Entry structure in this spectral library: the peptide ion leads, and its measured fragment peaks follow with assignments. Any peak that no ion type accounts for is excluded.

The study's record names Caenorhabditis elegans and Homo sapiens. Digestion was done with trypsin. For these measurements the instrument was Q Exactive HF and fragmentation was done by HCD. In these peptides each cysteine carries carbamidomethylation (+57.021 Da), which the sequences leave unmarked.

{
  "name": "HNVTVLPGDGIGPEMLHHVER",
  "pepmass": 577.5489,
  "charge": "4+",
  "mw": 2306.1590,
  "ions": {"602.799": [100, "y(10) 2+"], "551.294": [79, "b(5)"], "540.289": [72, "y(4)"], "677.349": [66, "y(5)"], "533.284": [66, "b(5)-H2O"], "1204.586": [64, "y(10)"], "327.130": [56, "internal-PGDG"], "252.110": [55, "b(2)"], "434.214": [54, "b(4)-H2O"], "664.380": [51, "b(6)"], "175.119": [45, "y(1)"], "270.109": [43, "internal-PGD"], "574.287": [40, "y(9) 2+"], "452.225": [38, "b(4)"], "548.604": [34, "y(15) 3+"], "790.436": [32, "y(6)"], "403.228": [28, "y(3)"], "773.878": [27, "y(14) 2+"], "201.124": [27, "internal-VT"], "1147.569": [27, "y(9)"], "351.177": [27, "b(3)"], "687.854": [25, "y(12) 2+"], "297.154": [24, "internal-NVT-H2O"], "284.123": [24, "internal-GPE"], "227.103": [19, "internal-PE"], "921.480": [18, "y(7)"], "229.119": [18, "internal-VE"], "333.167": [17, "b(3)-H2O"], "339.175": [15, "y(5) 2+"], "304.162": [14, "y(2)"], "636.383": [14, "a(6)"], "183.149": [13, "internal-LP-CO"], "1050.516": [12, "y(8)"], "594.283": [12, "y(10)-NH3 2+"], "211.144": [12, "internal-LP"], "251.150": [11, "internal-LH"], "315.166": [11, "internal-NVT"], "461.237": [11, "y(7) 2+"], "171.113": [10, "internal-GI"]}
}
Confidence in the match: secure

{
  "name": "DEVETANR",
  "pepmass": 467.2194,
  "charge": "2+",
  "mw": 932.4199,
  "ions": {"217.082": [100, "a(2)"], "245.077": [97, "b(2)"], "72.082": [94, "imm. V"], "175.120": [82, "y(1)"], "102.056": [71, "imm. E"], "590.290": [69, "y(5)"], "84.045": [59, "imm. E-H2O"], "461.246": [47, "y(4)"], "74.061": [43, "imm. T"], "689.357": [40, "y(6)"], "88.040": [25, "a(1)"], "158.093": [23, "y(1)-NH3"], "289.162": [21, "y(2)"], "572.281": [18, "y(5)-H2O"], "112.087": [18, "imm. R-NH3"], "360.200": [16, "y(3)"], "87.056": [16, "imm. N"]}
}
Confidence in the match: secure

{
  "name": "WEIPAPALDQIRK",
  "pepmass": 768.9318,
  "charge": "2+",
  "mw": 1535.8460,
  "ions": {"316.129": [100, "b(2)"], "1108.649": [80, "y(10)"], "470.782": [42, "y(8) 2+"], "940.560": [28, "y(8)"], "169.097": [27, "internal-PA"], "288.135": [24, "a(2)"], "129.102": [18, "y(1)-H2O"], "554.828": [17, "y(10) 2+"], "243.134": [16, "internal-EI"], "147.113": [16, "y(1)"], "141.102": [16, "internal-PA-CO"], "159.092": [16, "imm. W"], "240.134": [14, "internal-APA"], "130.087": [11, "y(1)-NH3"], "282.181": [9, "internal-IPA"], "544.359": [8, "y(4)"], "215.139": [8, "internal-EI-CO"], "185.128": [8, "internal-AL"], "183.150": [6, "internal-IP-CO"], "429.214": [6, "b(3)"], "1011.603": [6, "y(9)"], "211.145": [6, "internal-IP"], "611.367": [5, "y(11) 2+"], "157.133": [5, "internal-AL-CO"], "1221.726": [4, "y(11)"], "353.218": [4, "internal-APAL"], "244.093": [4, "internal-DQ"]}
}
Confidence in the match: secure

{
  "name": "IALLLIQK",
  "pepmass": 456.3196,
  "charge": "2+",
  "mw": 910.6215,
  "ions": {"86.097": [100, "imm. L/I"], "157.134": [20, "a(2)"], "185.129": [19, "b(2)"], "129.102": [11, "y(1)-H2O"], "147.113": [10, "y(1)"], "84.082": [8, "imm. K-NH3"], "258.145": [8, "y(2)-NH3"], "275.171": [7, "y(2)"], "340.259": [6, "internal-LLL"], "388.254": [6, "y(3)"], "130.087": [6, "y(1)-NH3"], "298.212": [5, "b(3)"], "727.510": [5, "y(6)"], "84.045": [5, "imm. Q-NH3"], "614.425": [5, "y(5)"], "101.071": [5, "imm. Q"], "501.340": [5, "y(4)"], "411.298": [4, "b(4)"], "257.161": [4, "y(2)-H2O"], "798.544": [4, "y(7)"], "383.301": [2, "a(4)"], "355.237": [2, "internal-LIQ"]}
}
Confidence in the match: secure

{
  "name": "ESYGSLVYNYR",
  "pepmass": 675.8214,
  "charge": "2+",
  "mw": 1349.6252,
  "ions": {"136.076": [100, "imm. Y"], "615.289": [36, "y(4)"], "175.119": [31, "y(1)"], "714.358": [30, "y(5)"], "971.495": [28, "y(8)"], "827.443": [16, "y(6)"], "914.473": [14, "y(7)"], "102.055": [11, "a(1)"], "199.072": [10, "b(2)-H2O"], "452.226": [9, "y(3)"], "217.082": [9, "b(2)"], "189.087": [8, "a(2)"], "362.134": [7, "b(3)-H2O"], "1134.565": [7, "y(9)"], "258.144": [6, "internal-GSL"], "308.125": [6, "internal-SYG"], "290.114": [5, "internal-SYG-H2O"], "240.134": [5, "internal-GSL-H2O"], "338.183": [5, "y(2)"]}
}
Confidence in the match: secure

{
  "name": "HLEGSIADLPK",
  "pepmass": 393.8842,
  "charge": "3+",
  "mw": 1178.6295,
  "ions": {"86.097": [100, "imm. L/I"], "244.166": [23, "y(2)"], "147.113": [16, "y(1)"], "129.103": [15, "y(1)-H2O"], "110.072": [14, "imm. H"], "251.150": [11, "b(2)"], "84.081": [11, "imm. K-NH3"], "130.087": [8, "y(1)-NH3"], "201.124": [7, "internal-SI"], "506.236": [7, "b(5)-H2O"], "524.247": [6, "b(5)"], "157.134": [5, "internal-IA-CO"], "543.314": [5, "y(5)"], "102.056": [5, "imm. E"], "223.156": [5, "a(2)"], "84.045": [4, "imm. E-H2O"], "183.149": [4, "internal-LP-CO"], "226.155": [4, "y(2)-H2O"], "357.251": [4, "y(3)"], "229.117": [4, "internal-DL"], "215.139": [3, "internal-LE-CO"], "472.276": [3, "y(4)"], "211.145": [3, "internal-LP"], "183.113": [2, "internal-SI-H2O"], "88.040": [2, "imm. D"], "185.128": [2, "internal-IA"], "187.071": [2, "internal-EG"], "243.135": [2, "internal-LE"], "437.215": [2, "b(4)"], "173.128": [2, "internal-SI-CO"]}
}
Confidence in the match: secure